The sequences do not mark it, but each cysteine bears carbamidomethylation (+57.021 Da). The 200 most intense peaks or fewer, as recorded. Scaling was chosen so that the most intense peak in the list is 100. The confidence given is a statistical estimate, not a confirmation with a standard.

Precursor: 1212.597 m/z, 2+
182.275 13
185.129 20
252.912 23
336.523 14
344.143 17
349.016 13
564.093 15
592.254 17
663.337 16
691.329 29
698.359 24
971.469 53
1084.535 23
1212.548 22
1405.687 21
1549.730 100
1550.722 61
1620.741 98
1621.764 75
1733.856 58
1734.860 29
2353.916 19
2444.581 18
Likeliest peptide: ALYDEVIAGSGYTISADFYNVR (highly likely)
Molecular formula: C110H162N26O36
Theoretical neutral mass: 2423.1645 Da
Share of listed intensity explained: 73%
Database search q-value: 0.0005
From protein: 3-keto-disaccharide hydrolase domain-containing protein (NEMVEDRAFT_v1g246689, A7SQ30)
Position in protein: 604-625
Precursor neutral mass: 2423.179 Da
Order not fixed by the main ion series: A1-L2, Y3-E5, G9-S10, G11-T13, S15-D17, F18-R22
Fragment ions: 185.129 -> b2, 344.143 -> internal DEV, 592.254 -> b5, 663.337 -> a6, 691.329 -> b6, 698.359 -> y5, 971.469 -> y8, 1084.535 -> y9, 1405.687 -> y12, 1549.730 -> y14, 1550.722 -> y14 M+1, 1620.741 -> y15, 1733.856 -> y16, 1734.860 -> y16 M+1

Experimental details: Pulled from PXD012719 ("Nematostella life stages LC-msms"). Organism: Nematostella vectensis. Proteins were subjected to digestion with trypsin. The peptide ions were fragmented by HCD; the mass spectrometer was Q Exactive.